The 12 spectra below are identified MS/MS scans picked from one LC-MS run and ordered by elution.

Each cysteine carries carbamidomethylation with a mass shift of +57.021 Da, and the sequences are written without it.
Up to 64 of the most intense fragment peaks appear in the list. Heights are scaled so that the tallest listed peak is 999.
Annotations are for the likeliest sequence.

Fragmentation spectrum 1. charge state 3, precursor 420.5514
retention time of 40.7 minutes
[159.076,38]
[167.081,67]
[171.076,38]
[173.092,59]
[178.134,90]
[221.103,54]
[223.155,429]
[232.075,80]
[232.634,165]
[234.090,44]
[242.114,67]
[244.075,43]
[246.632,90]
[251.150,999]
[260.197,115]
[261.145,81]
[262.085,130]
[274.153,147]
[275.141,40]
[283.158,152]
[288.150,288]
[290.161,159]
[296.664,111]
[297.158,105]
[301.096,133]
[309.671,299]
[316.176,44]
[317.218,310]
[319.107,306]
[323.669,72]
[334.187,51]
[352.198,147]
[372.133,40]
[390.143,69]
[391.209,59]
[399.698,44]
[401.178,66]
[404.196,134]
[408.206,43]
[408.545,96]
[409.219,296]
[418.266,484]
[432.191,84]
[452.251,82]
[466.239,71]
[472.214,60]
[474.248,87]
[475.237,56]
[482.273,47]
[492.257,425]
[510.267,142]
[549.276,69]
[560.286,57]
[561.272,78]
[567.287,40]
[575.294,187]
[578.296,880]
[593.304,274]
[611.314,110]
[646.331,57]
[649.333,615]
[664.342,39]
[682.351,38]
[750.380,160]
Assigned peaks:
  159.076 TG internal
  173.092 TA internal
  223.155 a2
  232.075 AC internal
  234.090 CT-CO internal
  244.075 CT-H2O internal
  246.632 b5-H2O 2+
  251.150 b2
  260.197 y2
  262.085 CT internal
  297.158 b6-H2O 2+
  301.096 CTG-H2O internal
  317.218 y3
  319.107 CTG internal
  334.187 b3-H2O
  352.198 b3
  390.143 ACTG internal
  391.209 b4-H2O
  409.219 b4
  418.266 y4
  432.191 CTGI internal
  472.214 b9 2+
  482.273 a5
  492.257 b5-H2O
  510.267 b5
  560.286 y5-H2O
  561.272 y5-NH3
  578.296 y5
  593.304 b6-H2O
  611.314 b6
  649.333 y6
  664.342 b7-H2O
  682.351 b7
  750.380 y7
Peptide candidates: {"HLTGTTACTGIK": "confident, 99%"}
Mods: only the fixed ones
Calculated mass: 1258.6340 Da
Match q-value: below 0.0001
Protein: BNR/Asp-box repeat domain protein (SPO2210, Q5LRB9)
Residues: 661-672

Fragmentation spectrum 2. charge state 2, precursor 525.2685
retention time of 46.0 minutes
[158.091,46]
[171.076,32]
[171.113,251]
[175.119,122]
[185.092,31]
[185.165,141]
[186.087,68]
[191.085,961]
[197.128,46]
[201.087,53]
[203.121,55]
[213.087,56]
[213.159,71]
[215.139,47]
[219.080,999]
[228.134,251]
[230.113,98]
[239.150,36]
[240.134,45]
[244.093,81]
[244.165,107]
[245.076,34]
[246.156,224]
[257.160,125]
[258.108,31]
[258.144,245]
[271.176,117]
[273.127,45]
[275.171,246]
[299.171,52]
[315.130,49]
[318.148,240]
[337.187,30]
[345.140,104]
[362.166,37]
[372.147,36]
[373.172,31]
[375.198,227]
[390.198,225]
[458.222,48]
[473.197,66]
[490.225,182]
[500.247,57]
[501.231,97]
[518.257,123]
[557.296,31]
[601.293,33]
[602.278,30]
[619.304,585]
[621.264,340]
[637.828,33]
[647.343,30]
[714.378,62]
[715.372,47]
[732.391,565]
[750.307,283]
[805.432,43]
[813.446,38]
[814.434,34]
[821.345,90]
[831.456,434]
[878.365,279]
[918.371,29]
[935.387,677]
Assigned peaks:
  185.165 VL-CO internal
  191.085 a2
  197.128 LT-H2O internal
  213.159 VL internal
  215.139 LT internal
  219.080 b2
  230.113 TQ internal
  244.093 QD internal
  257.160 y2-H2O
  258.144 y2-NH3
  275.171 y2
  318.148 b3
  345.140 TQD internal
  373.172 y3-NH3
  390.198 y3
  458.222 LTQD internal
  473.197 TQDQ internal
  500.247 y4-H2O
  501.231 y4-NH3
  518.257 y4
  601.293 y5-H2O
  602.278 y5-NH3
  619.304 y5
  714.378 y6-H2O
  732.391 y6
  813.446 y7-H2O
  814.434 y7-NH3
  831.456 y7
Peptide candidates: {"SMVLTQDQK": "confident, 99%"}
Mods: none
Calculated mass: 1048.5223 Da
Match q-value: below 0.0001
Protein: ATP-dependent zinc metalloprotease FtsH (ftsH, Q5LNU8)
Residues: 404-412
Probable co-eluting peptide: LGGAEMDEAR, charge 2, m/z 524.74; its peaks: b2 171.113, y1 175.119, b3 228.134, y2 246.156, b4 299.171, y3 375.198, y4 490.225, y5 621.264, y6 750.307, y7 821.345, y8 878.365, y9 935.387

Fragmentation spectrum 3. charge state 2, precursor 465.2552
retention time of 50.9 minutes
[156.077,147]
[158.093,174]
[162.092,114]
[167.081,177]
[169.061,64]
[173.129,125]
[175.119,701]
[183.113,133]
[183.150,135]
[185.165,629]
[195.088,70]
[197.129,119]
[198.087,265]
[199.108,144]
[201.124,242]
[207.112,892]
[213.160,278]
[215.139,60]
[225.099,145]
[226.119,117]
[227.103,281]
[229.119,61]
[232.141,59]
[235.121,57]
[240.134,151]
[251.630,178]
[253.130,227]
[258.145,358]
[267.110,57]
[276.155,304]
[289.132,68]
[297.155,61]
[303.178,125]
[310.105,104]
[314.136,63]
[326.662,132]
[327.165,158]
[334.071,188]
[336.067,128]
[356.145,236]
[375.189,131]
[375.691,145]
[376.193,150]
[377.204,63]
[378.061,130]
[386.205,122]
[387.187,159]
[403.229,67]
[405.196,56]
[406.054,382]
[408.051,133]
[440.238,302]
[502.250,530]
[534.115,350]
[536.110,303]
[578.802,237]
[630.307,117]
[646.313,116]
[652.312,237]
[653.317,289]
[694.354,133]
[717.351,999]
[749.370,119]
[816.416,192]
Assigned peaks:
  158.093 y1-NH3
  175.119 y1
  185.165 a2
  213.160 b2
  386.205 y3-NH3
  403.229 y3
  646.313 y5
  717.351 y6
  816.416 y7
Peptide candidates: {"IVANELDR": "confident, 99%"}
Mods: none
Calculated mass: 928.4978 Da
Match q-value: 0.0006
Protein: Oxidoreductase, molybdopterin-binding protein (SPO2389, Q5LQU6)
Residues: 102-109

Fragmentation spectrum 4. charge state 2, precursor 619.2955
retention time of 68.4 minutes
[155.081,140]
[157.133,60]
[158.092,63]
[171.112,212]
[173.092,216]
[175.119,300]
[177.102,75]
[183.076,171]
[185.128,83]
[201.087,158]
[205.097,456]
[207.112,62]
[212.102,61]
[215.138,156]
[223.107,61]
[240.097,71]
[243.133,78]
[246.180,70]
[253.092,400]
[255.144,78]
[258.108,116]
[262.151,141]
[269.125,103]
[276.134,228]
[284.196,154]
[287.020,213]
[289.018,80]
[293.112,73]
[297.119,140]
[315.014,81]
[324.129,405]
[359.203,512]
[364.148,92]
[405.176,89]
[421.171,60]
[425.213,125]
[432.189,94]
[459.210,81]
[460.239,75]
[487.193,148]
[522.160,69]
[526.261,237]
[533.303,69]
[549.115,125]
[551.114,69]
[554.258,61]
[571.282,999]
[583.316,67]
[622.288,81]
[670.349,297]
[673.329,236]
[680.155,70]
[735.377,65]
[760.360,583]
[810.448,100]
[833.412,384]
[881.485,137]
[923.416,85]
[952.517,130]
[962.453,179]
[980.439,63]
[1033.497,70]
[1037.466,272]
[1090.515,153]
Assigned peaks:
  158.092 y1-NH3
  175.119 y1
  177.102 a2
  205.097 b2
  255.144 y2-NH3
  276.134 b3
  359.203 y3
  364.148 AEY internal
  405.176 b4
  421.171 GAEY internal
  554.258 y5-NH3
  571.282 y5
  670.349 y6
  833.412 y7
  962.453 y8
  1033.497 y9
  1090.515 y10
Peptide candidates: {"FGAEYVPDSPR": "confident, 99%"}
Mods: none
Calculated mass: 1236.5775 Da
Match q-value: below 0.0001
Protein: DNA topoisomerase 1 (topA, Q5LNX4)
Residues: 320-330
Probable co-eluting peptide: EAGGYSFTYSR, charge 2, m/z 619.27; its peaks: b2 201.087, b3 258.108, y2 262.151, y3 425.213, y4 526.261, y5 673.329, y6 760.360, y9 1037.466

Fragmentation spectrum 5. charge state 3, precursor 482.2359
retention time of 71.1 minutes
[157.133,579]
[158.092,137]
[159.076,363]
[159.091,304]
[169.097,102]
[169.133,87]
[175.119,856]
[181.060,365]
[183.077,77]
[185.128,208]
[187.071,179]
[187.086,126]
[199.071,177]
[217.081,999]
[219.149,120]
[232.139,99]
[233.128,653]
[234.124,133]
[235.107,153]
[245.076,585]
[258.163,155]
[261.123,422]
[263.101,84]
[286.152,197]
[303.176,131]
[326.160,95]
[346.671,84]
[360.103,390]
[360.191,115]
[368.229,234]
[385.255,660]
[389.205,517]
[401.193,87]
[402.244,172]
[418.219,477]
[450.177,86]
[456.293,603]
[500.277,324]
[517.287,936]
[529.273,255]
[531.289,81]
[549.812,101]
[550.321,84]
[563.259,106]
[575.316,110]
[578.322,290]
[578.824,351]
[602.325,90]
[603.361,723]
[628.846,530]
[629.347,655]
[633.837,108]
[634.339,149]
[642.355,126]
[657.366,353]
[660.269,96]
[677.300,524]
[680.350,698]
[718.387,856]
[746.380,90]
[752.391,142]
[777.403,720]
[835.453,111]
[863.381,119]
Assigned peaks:
  158.092 y1-NH3
  175.119 y1
  219.149 a2
  286.152 b3-H2O
  303.176 y2
  402.244 y3
  531.289 y4
  602.325 y5
  746.380 y7
Peptide candidates: {"FVGTYMGSAEVQR": "probable, 90%"}
Mods: none
Calculated mass: 1443.6816 Da
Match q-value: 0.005
Protein: Lipoprotein (SPO1906, Q5LS63)
Residues: 34-46
Probable co-eluting peptide: DEDFAPLR, charge 2, m/z 481.73; its peaks: b2 245.076, b3 360.103, y3 385.255, y4 456.293, y5 603.361, y6 718.387

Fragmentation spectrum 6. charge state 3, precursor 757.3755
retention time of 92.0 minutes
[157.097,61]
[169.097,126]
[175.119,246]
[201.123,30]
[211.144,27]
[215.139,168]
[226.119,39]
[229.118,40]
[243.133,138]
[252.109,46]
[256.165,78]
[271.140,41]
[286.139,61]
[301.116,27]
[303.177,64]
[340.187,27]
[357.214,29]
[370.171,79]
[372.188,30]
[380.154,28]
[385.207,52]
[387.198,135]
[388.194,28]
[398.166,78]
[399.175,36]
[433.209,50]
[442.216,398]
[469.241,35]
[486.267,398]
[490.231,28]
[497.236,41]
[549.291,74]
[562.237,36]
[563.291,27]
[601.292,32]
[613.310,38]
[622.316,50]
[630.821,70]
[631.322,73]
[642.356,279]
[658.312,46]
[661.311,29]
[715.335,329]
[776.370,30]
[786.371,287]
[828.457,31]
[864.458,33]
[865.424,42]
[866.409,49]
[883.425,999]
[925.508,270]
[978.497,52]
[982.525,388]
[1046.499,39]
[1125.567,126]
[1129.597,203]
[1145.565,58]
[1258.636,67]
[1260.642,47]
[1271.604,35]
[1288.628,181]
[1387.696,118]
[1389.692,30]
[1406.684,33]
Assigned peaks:
  157.097 GV internal
  169.097 PA internal
  175.119 y1
  201.123 VT internal
  215.139 a2
  226.119 PAG internal
  243.133 b2
  252.109 HN internal
  271.140 NGV internal
  301.116 ENG internal
  370.171 y3-NH3
  372.188 NGVT internal
  387.198 y3
  398.166 PAGGD internal
  399.175 HNF internal
  433.209 y9-H2O 2+
  442.216 y9 2+
  469.241 y4-NH3
  486.267 y4
  497.236 PAGGDV internal
  562.237 HNFY internal
  563.291 b10 2+
  601.292 y5
  658.312 y6
  715.335 y7
  786.371 y8
  864.458 b8
  883.425 y9
  978.497 b9
  1125.567 b10
  1145.565 y11
  1260.642 a11
  1271.604 b11-NH3
  1288.628 b11
  1387.696 b12
Peptide candidates: {"LENGVTIHNFYVPAGGDVPDR": "confident, 99%"}
Mods: none
Calculated mass: 2269.1127 Da
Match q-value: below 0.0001
Protein: Exodeoxyribonuclease III, putative (SPO3425, Q5LMY7)
Residues: 97-117

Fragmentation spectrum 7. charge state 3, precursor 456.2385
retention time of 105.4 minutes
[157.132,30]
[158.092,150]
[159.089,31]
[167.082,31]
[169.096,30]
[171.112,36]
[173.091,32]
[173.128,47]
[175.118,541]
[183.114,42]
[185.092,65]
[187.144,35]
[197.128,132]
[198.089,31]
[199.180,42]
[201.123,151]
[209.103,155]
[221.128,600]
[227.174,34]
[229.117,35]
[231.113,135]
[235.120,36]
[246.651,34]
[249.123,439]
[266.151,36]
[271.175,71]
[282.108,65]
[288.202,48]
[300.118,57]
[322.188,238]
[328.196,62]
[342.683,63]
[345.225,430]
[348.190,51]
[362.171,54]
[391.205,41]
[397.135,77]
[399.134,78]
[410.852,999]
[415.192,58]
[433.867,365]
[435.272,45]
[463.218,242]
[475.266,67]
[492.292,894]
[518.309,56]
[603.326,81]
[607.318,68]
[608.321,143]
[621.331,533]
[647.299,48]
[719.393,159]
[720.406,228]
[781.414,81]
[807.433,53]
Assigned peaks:
  158.092 y1-NH3
  167.082 PS-H2O internal
  171.112 GL internal
  175.118 y1
  185.092 PS internal
  201.123 VE-CO internal
  221.128 a2
  229.117 VE internal
  231.113 b2-H2O
  246.651 y4 2+
  249.123 b2
  271.175 y2-NH3
  282.108 DPS-H2O internal
  288.202 y2
  300.118 DPS internal
  328.196 y3-NH3
  345.225 y3
  348.190 b3
  362.171 FVD internal
  463.218 b4
  475.266 y4-NH3
  492.292 y4
  603.326 y5-H2O
  621.331 y5
  647.299 b6
  720.406 y6
  807.433 y7
Peptide candidates: {"TFVDPSVEFGLR": "confident, 99%"}
Mods: none
Calculated mass: 1365.6929 Da
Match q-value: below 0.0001
Protein: Stringent starvation protein B (SPO1907, Q5LS62)
Residues: 102-113

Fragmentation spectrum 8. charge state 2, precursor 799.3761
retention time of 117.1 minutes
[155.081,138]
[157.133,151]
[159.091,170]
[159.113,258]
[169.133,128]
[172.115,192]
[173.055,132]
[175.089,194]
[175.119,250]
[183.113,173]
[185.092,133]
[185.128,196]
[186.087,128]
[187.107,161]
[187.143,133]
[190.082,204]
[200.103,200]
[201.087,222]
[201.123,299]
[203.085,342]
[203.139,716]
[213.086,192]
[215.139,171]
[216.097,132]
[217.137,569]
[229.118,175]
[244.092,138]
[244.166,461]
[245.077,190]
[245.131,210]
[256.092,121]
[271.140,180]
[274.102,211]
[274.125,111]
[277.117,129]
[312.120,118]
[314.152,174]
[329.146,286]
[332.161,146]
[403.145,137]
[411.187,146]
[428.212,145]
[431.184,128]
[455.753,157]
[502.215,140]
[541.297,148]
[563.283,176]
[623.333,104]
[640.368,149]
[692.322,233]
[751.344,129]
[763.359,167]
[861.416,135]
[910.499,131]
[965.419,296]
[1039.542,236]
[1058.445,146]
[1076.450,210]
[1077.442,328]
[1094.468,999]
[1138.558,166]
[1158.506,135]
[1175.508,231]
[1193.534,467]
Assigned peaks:
  183.113 b2-H2O
  185.128 y2-H2O
  201.123 b2
  203.139 y2
  256.092 ASD-H2O internal
  274.102 ASD internal
  403.145 EASD internal
  563.283 b5
  692.322 b6
  763.359 b7
  965.419 b9
  1076.450 b10-H2O
  1077.442 b10-NH3
  1094.468 b10
  1175.508 b11-H2O
  1193.534 b11
Peptide candidates: {"VTTNFEASDEVMAAL": "confident, 99%"}
Mods: none
Calculated mass: 1596.7341 Da
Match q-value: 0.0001
Protein: Probable transcriptional regulatory protein SPO1072 (SPO1072, Q5LUI2)
Residues: 232-246

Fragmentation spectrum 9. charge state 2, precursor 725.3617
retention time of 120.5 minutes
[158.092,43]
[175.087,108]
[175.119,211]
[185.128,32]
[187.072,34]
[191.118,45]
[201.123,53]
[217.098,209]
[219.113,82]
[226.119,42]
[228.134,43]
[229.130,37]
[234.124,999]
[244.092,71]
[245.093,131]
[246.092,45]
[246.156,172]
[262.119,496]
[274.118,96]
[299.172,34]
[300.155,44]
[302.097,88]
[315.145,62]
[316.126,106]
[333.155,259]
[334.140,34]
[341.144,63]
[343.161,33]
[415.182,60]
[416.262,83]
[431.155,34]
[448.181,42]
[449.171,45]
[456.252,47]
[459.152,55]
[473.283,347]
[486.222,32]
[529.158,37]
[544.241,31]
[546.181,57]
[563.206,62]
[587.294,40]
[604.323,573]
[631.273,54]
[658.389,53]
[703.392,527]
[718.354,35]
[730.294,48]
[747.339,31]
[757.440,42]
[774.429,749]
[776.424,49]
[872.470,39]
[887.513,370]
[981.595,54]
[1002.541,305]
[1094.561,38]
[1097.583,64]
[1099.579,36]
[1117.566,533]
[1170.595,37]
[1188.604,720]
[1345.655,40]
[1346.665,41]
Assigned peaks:
  158.092 y1-NH3
  175.119 y1
  185.128 LA internal
  187.072 AD internal
  191.118 FA-CO internal
  219.113 FA internal
  228.134 GGL internal
  229.130 y2-NH3
  234.124 a2
  245.093 b2-NH3
  246.092 MGG internal
  246.156 y2
  262.119 b2
  299.172 GGLA internal
  300.155 DLA internal
  302.097 ADD internal
  315.145 b3-H2O
  316.126 b3-NH3
  333.155 b3
  334.140 FAD internal
  415.182 ADDL internal
  416.262 y4
  431.155 b4-NH3
  448.181 b4
  456.252 y5-NH3
  473.283 y5
  546.181 b5-NH3
  563.206 b5
  587.294 y6-NH3
  604.323 y6
  703.392 y7
  774.429 y8
  887.513 y9
  1002.541 y10
  1117.566 y11
  1170.595 y12-H2O
  1188.604 y12
Peptide candidates: {"NFADDLAVMGGLAR": "confident, 99%"}
Mods: none
Calculated mass: 1448.7082 Da
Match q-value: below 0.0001
Protein: Acetyl-coenzyme A carboxylase carboxyl transferase subunit alpha (accA, Q5LME7)
Residues: 91-104

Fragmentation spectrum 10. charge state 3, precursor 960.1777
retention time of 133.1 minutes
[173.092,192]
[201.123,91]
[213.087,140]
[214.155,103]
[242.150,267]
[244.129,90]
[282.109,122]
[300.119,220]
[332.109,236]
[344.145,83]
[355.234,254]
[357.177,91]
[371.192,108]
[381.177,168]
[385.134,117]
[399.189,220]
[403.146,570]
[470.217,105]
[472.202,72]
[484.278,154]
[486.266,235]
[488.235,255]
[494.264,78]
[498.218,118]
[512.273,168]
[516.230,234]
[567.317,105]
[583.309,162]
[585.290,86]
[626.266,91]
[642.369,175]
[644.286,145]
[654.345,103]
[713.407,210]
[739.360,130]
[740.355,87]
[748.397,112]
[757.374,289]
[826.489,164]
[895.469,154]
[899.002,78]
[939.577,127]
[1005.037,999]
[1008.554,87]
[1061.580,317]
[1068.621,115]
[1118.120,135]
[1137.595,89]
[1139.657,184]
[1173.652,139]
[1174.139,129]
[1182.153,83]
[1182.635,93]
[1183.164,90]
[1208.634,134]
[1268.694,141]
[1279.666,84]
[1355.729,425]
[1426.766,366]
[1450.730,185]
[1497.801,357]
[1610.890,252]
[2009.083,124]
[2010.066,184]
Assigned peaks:
  173.092 b2
  213.087 PD internal
  214.155 IQ-CO internal
  242.150 IQ internal
  282.109 PDS-H2O internal
  300.119 PDS internal
  332.109 TDD internal
  344.145 DDI internal
  355.234 IQL internal
  357.177 DIQ internal
  385.134 b4-H2O
  399.189 PDSV internal
  403.146 b4
  472.202 DDIQ internal
  486.266 y4
  488.235 a5
  498.218 b5-H2O
  512.273 PDSVL internal
  516.230 b5
  583.309 PDSVLA internal
  642.369 y5
  644.286 b6
  713.407 y6
  739.360 b7-H2O
  757.374 b7
  826.489 y7
  899.002 y17 2+
  939.577 y8
  1005.037 y19 2+
  1061.580 y20 2+
  1068.621 y9
  1118.120 y21 2+
  1139.657 y10
  1182.153 y22 2+
  1268.694 y11
  1355.729 y12
  1426.766 y13
  1497.801 y14
  1610.890 y15
  2009.083 y19
Peptide candidates: {"ATDDIQLIPDSVLAASEAELLARPNQK": "confident, 99%"}
Mods: none
Calculated mass: 2877.5084 Da
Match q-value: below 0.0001
Protein: Transcriptional regulator, LuxR family (SPOA0038, Q5LLJ9)
Residues: 92-118

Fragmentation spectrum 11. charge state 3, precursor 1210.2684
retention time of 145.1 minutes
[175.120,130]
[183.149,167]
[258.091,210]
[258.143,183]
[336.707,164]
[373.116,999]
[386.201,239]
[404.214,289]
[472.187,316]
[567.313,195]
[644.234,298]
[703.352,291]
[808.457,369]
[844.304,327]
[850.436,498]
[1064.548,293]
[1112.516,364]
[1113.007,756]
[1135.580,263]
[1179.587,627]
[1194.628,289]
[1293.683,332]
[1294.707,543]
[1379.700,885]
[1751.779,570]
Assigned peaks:
  258.091 PC internal
  258.143 y2-NH3
  373.116 PCD internal
  386.201 y3-H2O
  404.214 y3
  472.187 PCDV internal
  567.313 b6
  644.234 PCDVGD internal
  703.352 y6
  808.457 b8
  850.436 y7
  1064.548 y9
  1179.587 y10
  1194.628 b12
  1293.683 b13
  1379.700 y12
Peptide candidates: {"VDPLAAQLGSEIVLPCDVGDEASIDTLFDALEQK": "probable, 90%"}
Mods: only the fixed ones
Calculated mass: 3627.7866 Da
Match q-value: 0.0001
Protein: Enoyl-[acyl-carrier-protein] reductase [NADH] (fabI-2, Q5LRI6)
Residues: 50-83

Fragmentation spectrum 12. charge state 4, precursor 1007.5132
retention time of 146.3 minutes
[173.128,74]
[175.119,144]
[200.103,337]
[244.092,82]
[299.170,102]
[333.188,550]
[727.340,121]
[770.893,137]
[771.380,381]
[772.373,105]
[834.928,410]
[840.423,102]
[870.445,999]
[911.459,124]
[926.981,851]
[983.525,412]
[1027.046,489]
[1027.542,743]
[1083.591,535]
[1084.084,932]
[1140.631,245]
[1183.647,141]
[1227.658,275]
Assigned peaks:
  175.119 y1
  200.103 b2
  244.092 EN internal
  299.170 b3
  333.188 y3
  727.340 b7
  770.893 y14 2+
  834.928 y15 2+
  840.423 b8
  870.445 y16 2+
  911.459 b9
  926.981 y17 2+
  983.525 y18 2+
  1027.046 y19 2+
  1027.542 y19 2+ 13C
  1083.591 y20 2+
  1084.084 y20 2+ 13C
  1183.647 y22 2+
Peptide candidates: {"AQVENGQIATFGDQDSSLLSILAQANALLMRPPEDSAR": "probable, 90%"}
Mods: none
Calculated mass: 4026.0117 Da
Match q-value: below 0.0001
Protein: Molybdopterin molybdenumtransferase (moaA, Q5LRH5)
Residues: 341-378

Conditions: The study's record names Alteromonas macleodii and Ruegeria pomeroyi DSS-3. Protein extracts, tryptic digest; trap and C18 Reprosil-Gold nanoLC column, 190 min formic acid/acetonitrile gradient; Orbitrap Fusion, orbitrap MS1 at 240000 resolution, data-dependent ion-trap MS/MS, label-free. Sample conditions: strain: DSS-3; material: cells; medium: acetate. Digested with trypsin. Data acquired on Orbitrap Fusion.